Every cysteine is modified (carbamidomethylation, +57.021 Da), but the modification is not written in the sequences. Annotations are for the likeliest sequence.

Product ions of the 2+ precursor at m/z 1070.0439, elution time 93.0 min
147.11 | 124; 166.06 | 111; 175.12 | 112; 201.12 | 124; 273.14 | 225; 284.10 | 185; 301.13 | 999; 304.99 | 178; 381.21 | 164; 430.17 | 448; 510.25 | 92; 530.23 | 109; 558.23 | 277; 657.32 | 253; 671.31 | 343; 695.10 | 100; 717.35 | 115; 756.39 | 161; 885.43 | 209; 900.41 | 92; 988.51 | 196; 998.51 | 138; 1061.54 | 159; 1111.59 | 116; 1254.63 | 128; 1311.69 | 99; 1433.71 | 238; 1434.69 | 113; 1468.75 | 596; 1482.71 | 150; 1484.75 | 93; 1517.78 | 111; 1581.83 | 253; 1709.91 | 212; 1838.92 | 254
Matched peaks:
m/z 147.11: y1
m/z 381.21: y3
m/z 510.25: y4
m/z 657.32: y5
m/z 756.39: y6
m/z 885.43: y7
m/z 998.51: y8
m/z 1111.59: y9
m/z 1468.75: y13
m/z 1581.83: y14
m/z 1709.91: y15
m/z 1838.92: y16
m/z 988.51: y17(2+)
m/z 301.13: b2
m/z 430.17: b3
m/z 558.23: b4
m/z 671.31: b5
m/z 900.41: b8
m/z 1254.63: b11
m/z 273.14: a2
m/z 530.23: a4
m/z 1061.54: prec-NH3(2+)
Best hit: YHEQLGTAQLIEVFESFK
How sure: 99%
Modifications: none
Calculated monoisotopic mass: 2138.0684 Da
Mass error: +2.3 ppm
Cleavages seen: 14 of 17
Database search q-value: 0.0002
Measured neutral mass: 2138.073 Da
Residues the ladder does not order: G6-A8, S16-F17

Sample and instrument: The proteins underwent trypsin digestion. Recorded with HCD fragmentation (instrument: Q Exactive HF-X).